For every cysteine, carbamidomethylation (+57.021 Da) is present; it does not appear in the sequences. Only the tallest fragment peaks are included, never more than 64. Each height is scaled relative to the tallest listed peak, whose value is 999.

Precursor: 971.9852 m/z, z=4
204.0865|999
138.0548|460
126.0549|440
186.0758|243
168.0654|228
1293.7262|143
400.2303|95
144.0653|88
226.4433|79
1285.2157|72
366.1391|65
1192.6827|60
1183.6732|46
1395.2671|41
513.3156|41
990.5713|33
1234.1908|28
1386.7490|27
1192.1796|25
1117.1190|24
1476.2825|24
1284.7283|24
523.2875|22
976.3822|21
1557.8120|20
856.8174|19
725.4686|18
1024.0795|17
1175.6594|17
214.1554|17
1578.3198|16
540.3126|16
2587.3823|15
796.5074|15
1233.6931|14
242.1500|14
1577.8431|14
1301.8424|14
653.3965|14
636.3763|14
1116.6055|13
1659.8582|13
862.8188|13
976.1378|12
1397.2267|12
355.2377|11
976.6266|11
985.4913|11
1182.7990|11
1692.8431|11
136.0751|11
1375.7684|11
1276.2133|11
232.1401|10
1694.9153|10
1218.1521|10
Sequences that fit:
1. QLINALQIN(+1501.56)NTAVGHALVLPAGR: 0.90
Error: +1.7 ppm
Share of listed intensity explained: 72%
Species: Homo sapiens
Order not shown by the fragments: Q1-L2, N4-A5, Q7-N9, N10-V13, G14-H15, L17-V18, P20-A21, G22-R23
Explained peaks:
204.0865|999 [oxonium HexNAc]
138.0548|460 [oxonium HexNAc fragment]
126.0549|440 [?]
186.0758|243 [oxonium HexNAc-H2O]
168.0654|228 [oxonium HexNAc-2H2O]
1293.7262|143 [Y1++]
400.2303|95 [y4+]
144.0653|88 [oxonium HexNAc fragment]
226.4433|79 [?]
1285.2157|72 [?]
366.1391|65 [oxonium HexHexNAc]
1192.6827|60 [Y0++ M+1]
1183.6732|46 [?]
1395.2671|41 [Y2++]
513.3156|41 [y5+]
990.5713|33 [y10+]
1234.1908|28 [?]
1386.7490|27 [?]
1192.1796|25 [Y0++]
1117.1190|24 [?]
1476.2825|24 [Y3++]
1284.7283|24 [?]
523.2875|22 [b5-NH3+]
976.3822|21 [?]
1557.8120|20 [?]
856.8174|19 [?]
725.4686|18 [y7+]
1024.0795|17 [?]
1175.6594|17 [?]
214.1554|17 [a2+]
1578.3198|16 [?]
540.3126|16 [b5+]
2587.3823|15 [?]
796.5074|15 [y8+]
1233.6931|14 [?]
242.1500|14 [b2+]
1577.8431|14 [?]
1301.8424|14 [?]
653.3965|14 [b6+]
636.3763|14 [b6-NH3+]
1116.6055|13 [?]
1659.8582|13 [?]
862.8188|13 [Y1+++]
976.1378|12 [?]
1397.2267|12 [?]
355.2377|11 [b3+]
976.6266|11 [?]
985.4913|11 [?]
1182.7990|11 [?]
1692.8431|11 [?]
136.0751|11 [?]
1375.7684|11 [y14+]
1276.2133|11 [?]
232.1401|10 [y2+]
1694.9153|10 [?]
1218.1521|10 [?]

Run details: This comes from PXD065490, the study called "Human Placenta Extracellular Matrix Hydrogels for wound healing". This sample is of Homo sapiens origin. Sample details: material: decellularized placental extracellular matrix. Proteins were proteolysed with trypsin. MS/MS acquired on Orbitrap Exploris 480.